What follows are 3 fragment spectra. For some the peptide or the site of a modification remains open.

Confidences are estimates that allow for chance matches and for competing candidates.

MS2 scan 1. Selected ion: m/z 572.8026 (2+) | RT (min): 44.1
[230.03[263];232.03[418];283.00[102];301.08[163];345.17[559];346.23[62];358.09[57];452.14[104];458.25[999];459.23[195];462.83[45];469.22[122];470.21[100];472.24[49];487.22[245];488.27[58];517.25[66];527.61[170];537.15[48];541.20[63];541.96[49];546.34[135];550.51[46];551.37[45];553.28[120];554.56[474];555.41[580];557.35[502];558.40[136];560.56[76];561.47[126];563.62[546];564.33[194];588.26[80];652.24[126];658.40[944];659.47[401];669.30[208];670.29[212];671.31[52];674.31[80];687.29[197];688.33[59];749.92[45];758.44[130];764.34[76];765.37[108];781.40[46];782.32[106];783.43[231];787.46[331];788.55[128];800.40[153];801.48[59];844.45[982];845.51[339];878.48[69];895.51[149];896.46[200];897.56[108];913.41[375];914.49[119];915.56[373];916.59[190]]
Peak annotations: 230.03 = b2, 232.03 = y2, 283.00 = b3-H2O, 301.08 = b3, 345.17 = y3, 358.09 = b4, 458.25 = y4, 459.23 = y4 isotope, 469.22 = b5-H2O, 487.22 = b5, 488.27 = b5 isotope, 557.35 = y5, 558.40 = y5 isotope, 563.62 = precursor-H2O++, 588.26 = b6, 658.40 = y6, 659.47 = y6 isotope, 669.30 = b7-H2O, 670.29 = b7-NH3, 671.31 = b7-NH3 isotope, 687.29 = b7, 688.33 = b7 isotope, 782.32 = b8-H2O, 787.46 = y7, 788.55 = y7 isotope, 800.40 = b8, 801.48 = b8 isotope, 844.45 = y8, 845.51 = y8 isotope, 895.51 = b9-H2O, 896.46 = b9-NH3, 897.56 = b9-NH3 isotope, 913.41 = b9, 914.49 = b9 isotope, 915.56 = y9, 916.59 = y9 isotope
Top candidate: N(deam)NAGETVLLGR
Confidence: low, 55%
Competing matches: NN(deam)AGETVLLGR (low, 40%)

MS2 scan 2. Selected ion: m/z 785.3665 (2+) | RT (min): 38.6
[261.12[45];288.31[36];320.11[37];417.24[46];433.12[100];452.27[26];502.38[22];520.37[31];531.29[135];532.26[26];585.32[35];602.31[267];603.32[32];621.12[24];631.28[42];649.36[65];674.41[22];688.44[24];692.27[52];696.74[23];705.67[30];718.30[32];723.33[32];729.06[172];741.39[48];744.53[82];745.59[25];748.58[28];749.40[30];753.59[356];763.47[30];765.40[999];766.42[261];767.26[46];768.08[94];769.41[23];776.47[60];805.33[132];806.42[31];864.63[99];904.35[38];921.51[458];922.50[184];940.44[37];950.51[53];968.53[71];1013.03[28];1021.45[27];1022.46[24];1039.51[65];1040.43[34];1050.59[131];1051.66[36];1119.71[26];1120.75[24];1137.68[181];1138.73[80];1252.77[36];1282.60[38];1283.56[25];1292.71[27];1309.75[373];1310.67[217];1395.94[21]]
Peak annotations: no ion series assigned
Top candidate: no confident match

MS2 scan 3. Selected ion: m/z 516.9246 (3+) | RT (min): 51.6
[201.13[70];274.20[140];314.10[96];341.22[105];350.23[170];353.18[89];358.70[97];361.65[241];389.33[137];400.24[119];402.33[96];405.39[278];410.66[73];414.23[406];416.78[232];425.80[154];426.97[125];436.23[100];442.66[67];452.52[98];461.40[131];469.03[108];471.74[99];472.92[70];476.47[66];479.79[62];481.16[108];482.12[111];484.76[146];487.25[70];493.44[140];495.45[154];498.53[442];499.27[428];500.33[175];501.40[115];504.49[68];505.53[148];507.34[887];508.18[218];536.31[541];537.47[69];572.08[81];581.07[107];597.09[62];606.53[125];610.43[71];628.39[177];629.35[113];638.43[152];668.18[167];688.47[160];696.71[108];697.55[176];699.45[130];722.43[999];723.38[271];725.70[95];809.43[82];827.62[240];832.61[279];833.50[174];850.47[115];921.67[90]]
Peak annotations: 274.20 = y2, 350.23 = b6++, 389.33 = y3, 400.24 = b3, 405.39 = b7-H2O++, 414.23 = b7++, 425.80 = y6++, 461.40 = y7++, 498.53 = b8-H2O++, 499.27 = b4, 500.33 = b4 isotope, 507.34 = b8++, 536.31 = y4, 537.47 = y4 isotope, 581.07 = b9++, 610.43 = b5-H2O, 628.39 = b5, 638.43 = b10++, 699.45 = b6, 722.43 = y5, 723.38 = y5 isotope, 809.43 = b7-H2O, 850.47 = y6
Top candidate: ERNVQ(deam)AQWFDVR
Confidence: medium, 70%
Competing matches: ERN(deam)VQAQWFDVR (very low, 30%)

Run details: Digestion: trypsin. Instrument = LTQ Orbitrap Velos; fragmentation = CID. Fragment masses are of low resolution, good to about 0.5 m/z.